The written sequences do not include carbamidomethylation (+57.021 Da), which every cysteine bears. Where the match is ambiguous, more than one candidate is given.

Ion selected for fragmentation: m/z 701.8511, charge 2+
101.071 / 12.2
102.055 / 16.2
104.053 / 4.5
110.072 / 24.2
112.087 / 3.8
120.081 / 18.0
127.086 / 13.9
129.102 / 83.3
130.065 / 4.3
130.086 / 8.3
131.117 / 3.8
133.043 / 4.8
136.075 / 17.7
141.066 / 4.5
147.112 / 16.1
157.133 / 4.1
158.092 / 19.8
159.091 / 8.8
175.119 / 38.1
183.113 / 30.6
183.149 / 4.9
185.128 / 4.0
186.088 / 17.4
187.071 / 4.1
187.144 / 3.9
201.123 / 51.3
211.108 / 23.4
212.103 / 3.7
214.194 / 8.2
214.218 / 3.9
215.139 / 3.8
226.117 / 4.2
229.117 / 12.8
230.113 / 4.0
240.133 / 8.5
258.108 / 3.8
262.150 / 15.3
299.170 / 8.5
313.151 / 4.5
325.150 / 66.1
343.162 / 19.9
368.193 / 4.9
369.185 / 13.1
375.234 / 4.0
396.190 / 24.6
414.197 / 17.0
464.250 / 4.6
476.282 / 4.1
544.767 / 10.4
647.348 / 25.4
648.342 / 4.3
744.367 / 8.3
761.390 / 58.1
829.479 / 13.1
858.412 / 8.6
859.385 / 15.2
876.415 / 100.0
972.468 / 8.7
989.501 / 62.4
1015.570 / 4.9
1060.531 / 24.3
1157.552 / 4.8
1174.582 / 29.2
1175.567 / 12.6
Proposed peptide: EVNALDNGNTLSR
Estimated confidence: firm
Mods: none; Molecular formula: C56H95N19O23; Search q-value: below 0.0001; Measured neutral mass: 1401.688 Da
Identified fragments: 876.415 is y8, 325.150 is b3-18, 989.501 is y9, 761.390 is y7, 201.123 is a2, 175.119 is y1, 1174.582 is y11, 647.348 is y6, 396.190 is b4-18, 1060.531 is y10, 211.108 is b2-18, 343.162 is b3, 158.092 is y1-17, 186.088 is int. NA, 414.197 is b4, 102.055 is a1, 262.150 is y2, 859.385 is y8-17, 229.117 is b2, 972.468 is y9-17, 858.412 is y8-18, 299.170 is int. NAL, 744.367 is y7-17, 1157.552 is y11-17, 157.133 is int. AL-28, 476.282 is y4, 185.128 is int. AL, 375.234 is y3, 187.144 is int. TL-28, 112.087 is Imm-R-17, 215.139 is int. TL

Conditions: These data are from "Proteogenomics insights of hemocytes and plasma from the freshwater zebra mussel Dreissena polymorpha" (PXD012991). Source species: Dreissena polymorpha. Digestion enzyme: trypsin. Instrument = Q Exactive.